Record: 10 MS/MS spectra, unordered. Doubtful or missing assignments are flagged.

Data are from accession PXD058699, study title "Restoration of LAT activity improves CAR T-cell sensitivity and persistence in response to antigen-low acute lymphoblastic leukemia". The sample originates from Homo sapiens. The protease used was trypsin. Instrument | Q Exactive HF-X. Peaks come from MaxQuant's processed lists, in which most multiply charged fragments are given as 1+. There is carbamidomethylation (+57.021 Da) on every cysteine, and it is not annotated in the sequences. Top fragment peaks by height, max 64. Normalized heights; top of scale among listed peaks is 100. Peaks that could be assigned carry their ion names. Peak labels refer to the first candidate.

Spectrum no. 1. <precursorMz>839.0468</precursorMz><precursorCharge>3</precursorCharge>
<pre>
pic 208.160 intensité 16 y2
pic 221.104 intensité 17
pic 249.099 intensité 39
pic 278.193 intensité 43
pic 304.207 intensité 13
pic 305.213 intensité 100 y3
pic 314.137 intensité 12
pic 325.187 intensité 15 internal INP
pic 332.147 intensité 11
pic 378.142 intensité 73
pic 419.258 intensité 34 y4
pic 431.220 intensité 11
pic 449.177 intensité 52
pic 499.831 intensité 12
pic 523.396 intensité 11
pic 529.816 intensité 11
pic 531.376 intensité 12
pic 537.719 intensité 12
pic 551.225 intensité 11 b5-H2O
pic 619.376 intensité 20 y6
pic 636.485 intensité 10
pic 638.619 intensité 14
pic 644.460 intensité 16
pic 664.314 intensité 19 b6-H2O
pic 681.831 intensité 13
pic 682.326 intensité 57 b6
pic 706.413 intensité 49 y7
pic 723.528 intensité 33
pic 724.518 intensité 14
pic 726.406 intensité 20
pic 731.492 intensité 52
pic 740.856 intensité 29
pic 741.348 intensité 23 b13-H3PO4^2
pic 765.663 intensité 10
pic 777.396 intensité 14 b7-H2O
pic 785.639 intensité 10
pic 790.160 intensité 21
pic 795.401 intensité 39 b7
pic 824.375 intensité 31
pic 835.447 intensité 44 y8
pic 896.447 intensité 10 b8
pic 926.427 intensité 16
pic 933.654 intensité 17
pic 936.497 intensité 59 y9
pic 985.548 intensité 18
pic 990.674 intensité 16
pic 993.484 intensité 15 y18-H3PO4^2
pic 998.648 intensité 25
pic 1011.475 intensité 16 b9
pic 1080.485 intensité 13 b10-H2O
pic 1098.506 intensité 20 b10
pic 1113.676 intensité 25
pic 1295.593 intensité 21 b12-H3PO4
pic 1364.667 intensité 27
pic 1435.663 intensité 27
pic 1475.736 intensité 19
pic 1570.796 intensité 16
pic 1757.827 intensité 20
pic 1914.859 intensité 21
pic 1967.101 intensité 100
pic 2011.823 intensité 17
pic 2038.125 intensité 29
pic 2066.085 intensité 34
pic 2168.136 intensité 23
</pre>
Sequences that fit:
1. ESQSHLLTDSQS[+79.9663]WTESSINPGK[+4.0251] (confidence 0.90)
2. ESQSHLLTDS[+79.9663]QSWTESSINPGK[+4.0251] (confidence 0.05)
Chemical formula: C102H156[2H]4N29O43P
Precursor error: -1.1 ppm
Backbone bonds with an ion: 12 of 21
Taxon: Homo sapiens
Neutral mass: 2514.119 Da
Order not fixed by the main ion series: E1-L6, Q11-W13, S17-I18, G21-K22

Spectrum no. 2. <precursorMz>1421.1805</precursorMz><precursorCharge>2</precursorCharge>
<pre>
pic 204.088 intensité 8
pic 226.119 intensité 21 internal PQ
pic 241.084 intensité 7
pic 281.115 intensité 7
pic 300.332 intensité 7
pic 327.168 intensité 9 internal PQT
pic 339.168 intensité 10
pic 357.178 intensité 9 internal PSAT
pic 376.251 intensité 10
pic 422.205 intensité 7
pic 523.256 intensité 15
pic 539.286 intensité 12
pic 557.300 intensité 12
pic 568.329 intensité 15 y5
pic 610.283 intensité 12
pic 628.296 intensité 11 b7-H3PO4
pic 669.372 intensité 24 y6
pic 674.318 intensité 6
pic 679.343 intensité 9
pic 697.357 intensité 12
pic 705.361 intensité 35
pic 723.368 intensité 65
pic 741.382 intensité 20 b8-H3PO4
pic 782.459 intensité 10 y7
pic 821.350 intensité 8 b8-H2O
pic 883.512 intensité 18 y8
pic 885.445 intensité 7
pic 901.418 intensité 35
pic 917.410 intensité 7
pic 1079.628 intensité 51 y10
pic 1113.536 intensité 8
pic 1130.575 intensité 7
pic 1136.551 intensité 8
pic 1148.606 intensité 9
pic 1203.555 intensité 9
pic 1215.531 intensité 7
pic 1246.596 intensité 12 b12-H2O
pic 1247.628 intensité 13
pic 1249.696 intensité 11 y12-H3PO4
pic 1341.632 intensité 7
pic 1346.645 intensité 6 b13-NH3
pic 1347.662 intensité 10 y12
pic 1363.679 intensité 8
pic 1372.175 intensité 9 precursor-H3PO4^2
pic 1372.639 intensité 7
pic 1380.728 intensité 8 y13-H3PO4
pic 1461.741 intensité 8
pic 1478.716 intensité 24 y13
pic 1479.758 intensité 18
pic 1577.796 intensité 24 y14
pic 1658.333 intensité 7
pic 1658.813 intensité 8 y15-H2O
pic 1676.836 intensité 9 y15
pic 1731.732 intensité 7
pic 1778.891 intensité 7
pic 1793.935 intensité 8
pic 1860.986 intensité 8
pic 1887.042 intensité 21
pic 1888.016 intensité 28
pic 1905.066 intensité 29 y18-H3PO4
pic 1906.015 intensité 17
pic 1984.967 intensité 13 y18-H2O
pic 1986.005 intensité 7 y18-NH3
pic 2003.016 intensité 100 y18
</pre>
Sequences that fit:
1. TT[+79.9663]PSATSLPQTVVMTS[+79.9663]PVTLTSQTTK[+4.0251] (confidence 0.40)
2. T[+79.9663]TPSATSLPQTVVMTS[+79.9663]PVTLTSQTTK[+4.0251] (confidence 0.20)
3. TTPS[+79.9663]ATSLPQTVVMTS[+79.9663]PVTLTSQTTK[+4.0251] (confidence 0.10)
4. TTPSAT[+79.9663]SLPQTVVMTS[+79.9663]PVTLTSQTTK[+4.0251] (confidence 0.05)
Neutral mass: 2840.346 Da

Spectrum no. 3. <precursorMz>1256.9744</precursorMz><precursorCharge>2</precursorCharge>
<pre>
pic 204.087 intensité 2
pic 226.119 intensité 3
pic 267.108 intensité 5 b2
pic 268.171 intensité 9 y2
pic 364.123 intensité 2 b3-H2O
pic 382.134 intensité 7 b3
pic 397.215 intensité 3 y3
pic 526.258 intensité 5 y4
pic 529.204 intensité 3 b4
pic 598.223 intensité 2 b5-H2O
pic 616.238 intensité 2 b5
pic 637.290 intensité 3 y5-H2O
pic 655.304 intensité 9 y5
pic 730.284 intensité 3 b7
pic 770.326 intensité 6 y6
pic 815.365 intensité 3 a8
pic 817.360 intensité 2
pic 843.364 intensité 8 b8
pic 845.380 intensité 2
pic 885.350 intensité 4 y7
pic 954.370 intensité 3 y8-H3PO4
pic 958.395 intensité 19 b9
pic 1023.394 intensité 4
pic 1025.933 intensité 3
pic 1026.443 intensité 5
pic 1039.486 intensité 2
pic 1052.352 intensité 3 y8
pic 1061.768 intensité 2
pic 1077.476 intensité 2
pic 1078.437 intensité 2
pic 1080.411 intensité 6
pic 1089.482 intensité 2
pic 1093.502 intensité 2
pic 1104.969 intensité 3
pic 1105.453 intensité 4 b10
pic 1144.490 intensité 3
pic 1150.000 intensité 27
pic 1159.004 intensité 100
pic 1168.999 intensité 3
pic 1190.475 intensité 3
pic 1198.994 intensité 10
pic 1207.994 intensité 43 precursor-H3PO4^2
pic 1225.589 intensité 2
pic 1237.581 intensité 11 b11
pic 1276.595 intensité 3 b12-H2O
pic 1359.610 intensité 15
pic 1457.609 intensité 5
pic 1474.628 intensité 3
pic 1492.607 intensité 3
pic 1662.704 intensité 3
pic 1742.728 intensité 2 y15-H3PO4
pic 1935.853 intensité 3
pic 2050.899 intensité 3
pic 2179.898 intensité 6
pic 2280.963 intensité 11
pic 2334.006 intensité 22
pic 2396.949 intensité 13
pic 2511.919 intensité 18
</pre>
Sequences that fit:
1. HEDFSGGIDFK[+4.0251]GS[+79.9663]S[+79.9663]DDEEESR[+6.0201] (confidence 0.99)
Chemical formula: C90[13C]6H137[2H]4N27O48P2
Precursor error: -0.3 ppm
Backbone bonds with an ion: 16 of 20
Taxon: Homo sapiens
Neutral mass: 2511.934 Da
Order not fixed by the main ion series: H1-E2, G12-S13, S20-R21

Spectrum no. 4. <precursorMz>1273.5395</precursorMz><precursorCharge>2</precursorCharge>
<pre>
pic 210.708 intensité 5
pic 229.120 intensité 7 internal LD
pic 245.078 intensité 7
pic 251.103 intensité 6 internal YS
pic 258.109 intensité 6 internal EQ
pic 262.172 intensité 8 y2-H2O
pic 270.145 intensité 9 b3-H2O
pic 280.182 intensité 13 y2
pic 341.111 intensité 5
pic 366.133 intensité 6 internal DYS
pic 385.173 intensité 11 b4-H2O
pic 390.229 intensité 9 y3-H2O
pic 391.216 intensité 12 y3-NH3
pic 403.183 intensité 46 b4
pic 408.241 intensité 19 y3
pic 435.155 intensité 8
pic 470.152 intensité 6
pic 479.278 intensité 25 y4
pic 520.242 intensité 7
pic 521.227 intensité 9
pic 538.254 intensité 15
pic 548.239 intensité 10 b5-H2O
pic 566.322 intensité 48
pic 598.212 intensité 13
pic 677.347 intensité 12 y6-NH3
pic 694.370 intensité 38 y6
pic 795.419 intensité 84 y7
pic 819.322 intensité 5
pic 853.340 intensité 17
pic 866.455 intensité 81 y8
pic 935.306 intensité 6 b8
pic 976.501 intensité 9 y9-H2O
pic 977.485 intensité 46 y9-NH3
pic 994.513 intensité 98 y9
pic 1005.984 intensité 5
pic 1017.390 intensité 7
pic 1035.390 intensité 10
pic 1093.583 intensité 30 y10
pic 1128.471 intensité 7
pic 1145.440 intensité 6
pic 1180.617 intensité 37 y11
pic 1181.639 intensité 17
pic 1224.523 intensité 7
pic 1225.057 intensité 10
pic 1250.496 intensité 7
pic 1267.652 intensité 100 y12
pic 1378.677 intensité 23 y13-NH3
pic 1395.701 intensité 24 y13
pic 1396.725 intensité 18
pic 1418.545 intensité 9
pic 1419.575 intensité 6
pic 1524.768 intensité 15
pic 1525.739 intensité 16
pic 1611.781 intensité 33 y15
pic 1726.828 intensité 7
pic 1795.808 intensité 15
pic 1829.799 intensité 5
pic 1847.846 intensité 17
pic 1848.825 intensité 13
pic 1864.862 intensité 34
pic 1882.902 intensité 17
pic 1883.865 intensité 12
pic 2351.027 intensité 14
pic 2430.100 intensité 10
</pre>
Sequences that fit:
1. SSLDYSS[+79.9663]DSEQSSVQATQSAQEK[+4.0251] (confidence 0.55)
2. SSLDYS[+79.9663]SDSEQSSVQATQSAQEK[+4.0251] (confidence 0.45)
Taxon: Homo sapiens
Neutral mass: 2545.064 Da

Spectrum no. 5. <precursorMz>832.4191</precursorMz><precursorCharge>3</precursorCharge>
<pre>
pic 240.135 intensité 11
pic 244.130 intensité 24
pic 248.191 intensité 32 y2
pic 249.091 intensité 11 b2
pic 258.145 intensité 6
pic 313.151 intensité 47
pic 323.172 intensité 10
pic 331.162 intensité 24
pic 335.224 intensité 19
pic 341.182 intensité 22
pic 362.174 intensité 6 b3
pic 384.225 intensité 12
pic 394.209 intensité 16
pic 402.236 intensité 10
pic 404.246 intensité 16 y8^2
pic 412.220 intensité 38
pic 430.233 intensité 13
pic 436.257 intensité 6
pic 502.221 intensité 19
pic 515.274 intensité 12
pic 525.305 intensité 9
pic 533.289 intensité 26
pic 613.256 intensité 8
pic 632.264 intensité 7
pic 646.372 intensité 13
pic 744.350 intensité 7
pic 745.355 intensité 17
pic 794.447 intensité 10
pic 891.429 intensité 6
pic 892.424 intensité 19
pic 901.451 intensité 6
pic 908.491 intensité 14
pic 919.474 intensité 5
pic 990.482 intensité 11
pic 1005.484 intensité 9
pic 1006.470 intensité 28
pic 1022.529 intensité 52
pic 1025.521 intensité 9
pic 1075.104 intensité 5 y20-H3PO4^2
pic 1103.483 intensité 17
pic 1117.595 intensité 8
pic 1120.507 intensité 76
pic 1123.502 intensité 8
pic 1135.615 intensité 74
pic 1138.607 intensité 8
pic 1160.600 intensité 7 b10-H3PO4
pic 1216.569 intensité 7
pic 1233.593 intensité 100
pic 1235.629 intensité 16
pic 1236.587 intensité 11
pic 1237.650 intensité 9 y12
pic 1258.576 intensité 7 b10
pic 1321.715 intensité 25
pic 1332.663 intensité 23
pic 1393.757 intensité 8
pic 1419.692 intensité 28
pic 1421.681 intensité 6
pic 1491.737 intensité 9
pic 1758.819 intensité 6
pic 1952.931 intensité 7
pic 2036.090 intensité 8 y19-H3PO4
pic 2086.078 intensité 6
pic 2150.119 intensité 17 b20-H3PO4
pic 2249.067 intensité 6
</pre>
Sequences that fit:
1. TM[+15.9949]IIS[+79.9663]PER[+6.0201]LDPFADGGK[+4.0251]TPDPK[+4.0251] (confidence 0.50)
Neutral mass: 2494.235 Da

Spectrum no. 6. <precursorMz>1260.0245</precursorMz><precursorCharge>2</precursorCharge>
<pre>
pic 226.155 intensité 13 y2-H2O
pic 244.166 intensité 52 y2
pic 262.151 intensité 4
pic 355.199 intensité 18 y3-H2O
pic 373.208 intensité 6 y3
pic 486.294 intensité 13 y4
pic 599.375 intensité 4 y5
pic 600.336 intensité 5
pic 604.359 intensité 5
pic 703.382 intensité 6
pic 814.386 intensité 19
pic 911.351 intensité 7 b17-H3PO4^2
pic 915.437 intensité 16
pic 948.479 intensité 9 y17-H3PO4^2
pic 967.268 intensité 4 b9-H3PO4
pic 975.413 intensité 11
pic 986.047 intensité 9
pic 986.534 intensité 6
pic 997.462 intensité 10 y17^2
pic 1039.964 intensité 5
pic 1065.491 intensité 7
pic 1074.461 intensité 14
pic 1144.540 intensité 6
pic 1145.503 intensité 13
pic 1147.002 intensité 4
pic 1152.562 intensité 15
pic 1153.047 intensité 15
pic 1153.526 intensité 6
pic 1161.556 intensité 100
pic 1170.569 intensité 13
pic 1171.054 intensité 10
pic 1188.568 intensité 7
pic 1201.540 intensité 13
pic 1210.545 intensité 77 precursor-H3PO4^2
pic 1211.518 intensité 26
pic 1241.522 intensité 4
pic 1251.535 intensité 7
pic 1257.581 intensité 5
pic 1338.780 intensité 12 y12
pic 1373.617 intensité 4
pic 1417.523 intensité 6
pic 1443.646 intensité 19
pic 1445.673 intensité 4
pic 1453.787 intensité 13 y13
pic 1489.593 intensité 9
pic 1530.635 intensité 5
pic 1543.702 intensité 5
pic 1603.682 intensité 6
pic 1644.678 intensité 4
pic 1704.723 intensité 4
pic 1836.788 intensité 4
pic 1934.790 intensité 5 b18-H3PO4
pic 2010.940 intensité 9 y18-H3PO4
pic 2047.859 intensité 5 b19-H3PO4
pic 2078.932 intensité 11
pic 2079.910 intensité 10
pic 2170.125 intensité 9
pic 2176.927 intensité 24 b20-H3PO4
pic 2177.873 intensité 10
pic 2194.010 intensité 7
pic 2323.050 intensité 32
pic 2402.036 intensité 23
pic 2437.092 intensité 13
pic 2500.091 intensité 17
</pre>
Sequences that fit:
1. AGNS[+79.9663]DS[+79.9663]EEDDANGRVELILEPK as its M+1 isotope (confidence 0.90)
Chemical formula: C96H158N28O47P2
Backbone bonds with an ion: 7 of 21
Neutral mass: 2518.034 Da (M+1 peak)
Order not fixed by the main ion series: A1-D5, S6-D9, A11-L17, P21-K22

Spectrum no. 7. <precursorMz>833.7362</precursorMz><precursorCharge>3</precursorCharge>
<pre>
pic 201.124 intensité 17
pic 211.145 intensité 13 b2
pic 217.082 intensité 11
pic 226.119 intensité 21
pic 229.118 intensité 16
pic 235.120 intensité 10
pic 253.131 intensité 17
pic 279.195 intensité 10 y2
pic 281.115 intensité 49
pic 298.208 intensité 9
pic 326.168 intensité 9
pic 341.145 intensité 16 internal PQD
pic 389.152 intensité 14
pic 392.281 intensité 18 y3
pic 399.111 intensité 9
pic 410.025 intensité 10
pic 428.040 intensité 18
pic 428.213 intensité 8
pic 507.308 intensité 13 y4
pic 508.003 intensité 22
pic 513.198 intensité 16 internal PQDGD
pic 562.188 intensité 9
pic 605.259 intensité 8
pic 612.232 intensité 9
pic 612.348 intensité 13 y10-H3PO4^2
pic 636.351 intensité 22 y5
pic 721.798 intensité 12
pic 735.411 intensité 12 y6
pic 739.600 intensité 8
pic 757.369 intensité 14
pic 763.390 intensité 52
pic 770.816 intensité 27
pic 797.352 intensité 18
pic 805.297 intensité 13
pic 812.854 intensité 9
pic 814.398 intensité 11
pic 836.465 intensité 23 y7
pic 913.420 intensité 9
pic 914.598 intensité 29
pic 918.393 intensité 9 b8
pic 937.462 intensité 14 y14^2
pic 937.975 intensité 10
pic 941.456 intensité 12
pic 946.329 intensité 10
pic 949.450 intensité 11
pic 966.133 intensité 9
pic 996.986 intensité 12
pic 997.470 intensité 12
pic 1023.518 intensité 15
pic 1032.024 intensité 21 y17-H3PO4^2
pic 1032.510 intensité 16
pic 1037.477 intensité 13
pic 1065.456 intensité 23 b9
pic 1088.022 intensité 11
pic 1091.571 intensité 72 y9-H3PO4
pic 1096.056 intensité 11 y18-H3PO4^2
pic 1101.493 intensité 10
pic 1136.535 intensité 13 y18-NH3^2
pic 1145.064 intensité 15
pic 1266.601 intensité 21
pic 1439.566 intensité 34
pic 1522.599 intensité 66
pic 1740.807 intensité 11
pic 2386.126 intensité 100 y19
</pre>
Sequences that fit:
1. IPQDGDYEFLK[+4.0251]S[+79.9663]WTVEDLQK[+4.0251] (confidence 0.98)
Chemical formula: C110H156[2H]8N25O39P
Precursor error: +0.4 ppm
Backbone bonds with an ion: 11 of 19
Taxon: Homo sapiens
Neutral mass: 2498.187 Da
Order not fixed by the main ion series: Q3-D6, Y7-E8, L10-W13, Q19-K20

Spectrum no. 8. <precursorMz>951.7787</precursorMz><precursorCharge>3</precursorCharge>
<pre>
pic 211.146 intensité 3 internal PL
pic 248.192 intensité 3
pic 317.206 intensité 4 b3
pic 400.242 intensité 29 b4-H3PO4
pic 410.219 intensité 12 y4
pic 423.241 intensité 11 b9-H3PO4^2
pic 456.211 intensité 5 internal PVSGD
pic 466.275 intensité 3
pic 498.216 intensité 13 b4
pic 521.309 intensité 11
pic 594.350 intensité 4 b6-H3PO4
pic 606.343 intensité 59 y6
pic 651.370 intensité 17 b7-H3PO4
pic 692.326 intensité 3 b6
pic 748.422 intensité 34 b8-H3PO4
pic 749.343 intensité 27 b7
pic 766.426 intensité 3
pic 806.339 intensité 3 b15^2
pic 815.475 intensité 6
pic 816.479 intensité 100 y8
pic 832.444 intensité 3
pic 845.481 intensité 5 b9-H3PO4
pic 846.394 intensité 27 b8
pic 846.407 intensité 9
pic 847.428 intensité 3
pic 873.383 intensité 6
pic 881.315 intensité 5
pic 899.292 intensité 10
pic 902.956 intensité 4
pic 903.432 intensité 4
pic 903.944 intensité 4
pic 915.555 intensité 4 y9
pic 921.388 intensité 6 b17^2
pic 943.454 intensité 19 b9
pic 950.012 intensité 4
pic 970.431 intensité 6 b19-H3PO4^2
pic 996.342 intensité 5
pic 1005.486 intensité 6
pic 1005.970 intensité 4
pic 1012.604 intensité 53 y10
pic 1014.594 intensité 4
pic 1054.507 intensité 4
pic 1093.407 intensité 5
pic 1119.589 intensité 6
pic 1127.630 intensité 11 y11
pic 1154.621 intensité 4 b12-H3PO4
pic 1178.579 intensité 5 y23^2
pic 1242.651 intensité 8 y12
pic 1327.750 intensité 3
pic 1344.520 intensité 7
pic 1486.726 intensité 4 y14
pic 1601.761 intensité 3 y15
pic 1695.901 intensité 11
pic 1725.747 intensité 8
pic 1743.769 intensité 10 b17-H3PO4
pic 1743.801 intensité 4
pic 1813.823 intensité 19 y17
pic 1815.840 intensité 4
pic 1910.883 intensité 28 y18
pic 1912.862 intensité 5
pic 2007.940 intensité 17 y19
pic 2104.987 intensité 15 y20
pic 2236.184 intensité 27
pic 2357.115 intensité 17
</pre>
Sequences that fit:
1. GPR[+6.0201]T[+79.9663]PPGPPPPDDDEDDPVPLPVSGDK[+4.0251] (confidence 0.99)
Chemical formula: C114[13C]6H180[2H]4N31O47P
Precursor error: -0.3 ppm
Backbone bonds with an ion: 16 of 26
Taxon: Homo sapiens
Neutral mass: 2852.314 Da
Order not fixed by the main ion series: G1-R3, P11-D12, D14-E15, P20-L21, P22-V23, S24-K27

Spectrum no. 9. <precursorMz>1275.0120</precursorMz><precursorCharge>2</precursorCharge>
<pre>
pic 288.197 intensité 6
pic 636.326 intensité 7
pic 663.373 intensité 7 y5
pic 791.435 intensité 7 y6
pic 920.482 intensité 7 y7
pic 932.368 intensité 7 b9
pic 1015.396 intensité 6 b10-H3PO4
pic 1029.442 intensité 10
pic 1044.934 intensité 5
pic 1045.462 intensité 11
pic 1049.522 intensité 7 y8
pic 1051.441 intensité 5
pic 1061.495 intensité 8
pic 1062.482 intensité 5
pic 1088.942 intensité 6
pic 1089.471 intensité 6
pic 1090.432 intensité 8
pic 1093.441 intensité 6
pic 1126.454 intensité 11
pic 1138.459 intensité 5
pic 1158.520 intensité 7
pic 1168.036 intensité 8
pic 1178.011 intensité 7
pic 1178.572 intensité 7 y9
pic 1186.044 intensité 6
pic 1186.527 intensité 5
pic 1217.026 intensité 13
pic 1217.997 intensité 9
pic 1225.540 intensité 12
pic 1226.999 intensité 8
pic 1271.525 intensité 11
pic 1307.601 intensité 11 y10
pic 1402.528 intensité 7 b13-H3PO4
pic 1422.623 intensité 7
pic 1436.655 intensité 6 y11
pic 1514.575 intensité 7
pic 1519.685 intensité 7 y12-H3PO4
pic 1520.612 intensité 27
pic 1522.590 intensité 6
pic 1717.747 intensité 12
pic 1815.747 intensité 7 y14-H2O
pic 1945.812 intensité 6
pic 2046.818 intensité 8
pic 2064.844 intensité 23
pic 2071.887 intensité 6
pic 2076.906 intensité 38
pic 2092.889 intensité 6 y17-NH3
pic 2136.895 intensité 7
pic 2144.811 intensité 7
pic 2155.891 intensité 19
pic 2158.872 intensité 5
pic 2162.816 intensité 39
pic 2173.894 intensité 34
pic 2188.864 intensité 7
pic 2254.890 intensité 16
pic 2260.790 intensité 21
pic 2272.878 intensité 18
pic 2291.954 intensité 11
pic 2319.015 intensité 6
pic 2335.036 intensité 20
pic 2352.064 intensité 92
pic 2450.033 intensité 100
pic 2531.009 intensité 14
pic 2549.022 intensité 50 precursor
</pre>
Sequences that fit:
1. S[+79.9663]ASNGSK[+4.0251]TDT[+79.9663]EEEEEQQQQQK[+4.0251] (confidence 0.60)
2. SASNGSK[+4.0251]T[+79.9663]DT[+79.9663]EEEEEQQQQQK[+4.0251] (confidence 0.25)
Taxon: Homo sapiens
Neutral mass: 2548.009 Da

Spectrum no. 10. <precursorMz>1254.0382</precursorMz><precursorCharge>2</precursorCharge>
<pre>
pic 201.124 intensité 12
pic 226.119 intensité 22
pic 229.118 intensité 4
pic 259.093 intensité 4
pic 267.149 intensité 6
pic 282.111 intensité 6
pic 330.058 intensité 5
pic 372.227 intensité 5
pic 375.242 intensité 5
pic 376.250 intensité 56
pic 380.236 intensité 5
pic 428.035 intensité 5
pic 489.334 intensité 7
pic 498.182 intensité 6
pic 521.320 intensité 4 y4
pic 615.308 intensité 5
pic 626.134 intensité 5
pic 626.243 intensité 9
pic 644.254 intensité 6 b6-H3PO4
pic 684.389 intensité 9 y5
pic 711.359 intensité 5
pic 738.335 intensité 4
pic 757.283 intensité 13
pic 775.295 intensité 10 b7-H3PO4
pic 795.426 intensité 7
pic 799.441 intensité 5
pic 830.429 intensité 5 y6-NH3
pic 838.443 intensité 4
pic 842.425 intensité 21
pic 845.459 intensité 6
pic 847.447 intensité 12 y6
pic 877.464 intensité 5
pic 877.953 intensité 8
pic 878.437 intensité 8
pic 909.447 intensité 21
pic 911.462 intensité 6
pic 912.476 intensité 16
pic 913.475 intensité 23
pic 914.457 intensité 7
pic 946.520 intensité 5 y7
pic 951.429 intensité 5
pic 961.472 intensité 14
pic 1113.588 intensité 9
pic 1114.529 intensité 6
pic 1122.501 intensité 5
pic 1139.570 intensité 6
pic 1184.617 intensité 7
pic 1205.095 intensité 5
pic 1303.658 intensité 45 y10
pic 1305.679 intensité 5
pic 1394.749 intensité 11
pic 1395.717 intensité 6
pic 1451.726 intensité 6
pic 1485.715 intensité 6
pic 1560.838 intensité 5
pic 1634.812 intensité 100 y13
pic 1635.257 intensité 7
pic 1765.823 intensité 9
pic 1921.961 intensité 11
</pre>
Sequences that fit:
1. ESTS[+79.9663]EQMPSFPEMVYYIQEK[+4.0251] (confidence 0.35)
2. ES[+79.9663]TSEQMPSFPEMVYYIQEK[+4.0251] (confidence 0.30)
3. EST[+79.9663]SEQMPSFPEMVYYIQEK[+4.0251] (confidence 0.25)
Taxon: Homo sapiens
Neutral mass: 2506.062 Da